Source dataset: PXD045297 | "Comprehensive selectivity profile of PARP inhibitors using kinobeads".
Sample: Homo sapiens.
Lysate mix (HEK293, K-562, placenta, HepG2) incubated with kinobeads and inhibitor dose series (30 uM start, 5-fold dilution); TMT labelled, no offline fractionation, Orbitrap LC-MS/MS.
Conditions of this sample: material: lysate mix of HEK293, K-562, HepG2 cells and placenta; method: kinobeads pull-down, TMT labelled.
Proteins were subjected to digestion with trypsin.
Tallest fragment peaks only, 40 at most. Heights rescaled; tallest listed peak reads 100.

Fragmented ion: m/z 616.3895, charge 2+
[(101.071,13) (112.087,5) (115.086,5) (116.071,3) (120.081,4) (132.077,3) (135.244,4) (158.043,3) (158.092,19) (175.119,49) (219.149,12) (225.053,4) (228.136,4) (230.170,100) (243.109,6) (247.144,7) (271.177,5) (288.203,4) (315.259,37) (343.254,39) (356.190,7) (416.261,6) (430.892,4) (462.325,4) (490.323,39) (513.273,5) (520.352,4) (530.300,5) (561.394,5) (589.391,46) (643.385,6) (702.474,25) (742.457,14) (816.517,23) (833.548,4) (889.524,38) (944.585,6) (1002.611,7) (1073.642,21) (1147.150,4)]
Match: (tmt)-IFVLNQLR
Certainty: 99%
Formula: C55[13C]4H99N14[15N]O13
Precursor mass error: -0.6 ppm
Intensity explained: 89%
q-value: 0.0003
Protein match: eIF-2-alpha kinase GCN2 (EIF2AK4, Q9P2K8)
Protein positions: 948-955
Taxon: Homo sapiens
Measured neutral mass: 1230.764 Da
Ion assignments:
[(101.071,13)(imm Q) (112.087,5)(imm R-NH3) (115.086,5)(?) (116.071,3)(?) (120.081,4)(imm F) (132.077,3)(?) (135.244,4)(?) (158.043,3)(?) (158.092,19)(y1-NH3) (175.119,49)(y1) (219.149,12)(int. FV-CO) (225.053,4)(?) (228.136,4)(int. LN) (230.170,100)(intact tag) (243.109,6)(int. NQ) (247.144,7)(int. FV) (271.177,5)(y2-NH3) (288.203,4)(y2) (315.259,37)(a1) (343.254,39)(b1) (356.190,7)(int. LNQ) (416.261,6)(y3) (430.892,4)(?) (462.325,4)(a2) (490.323,39)(b2) (513.273,5)(y4-NH3) (520.352,4)(?) (530.300,5)(y4) (561.394,5)(a3) (589.391,46)(b3) (643.385,6)(y5) (702.474,25)(b4) (742.457,14)(y6) (816.517,23)(b5) (833.548,4)(?) (889.524,38)(y7) (944.585,6)(b6) (1002.611,7)(?) (1073.642,21)(?) (1147.150,4)(?)]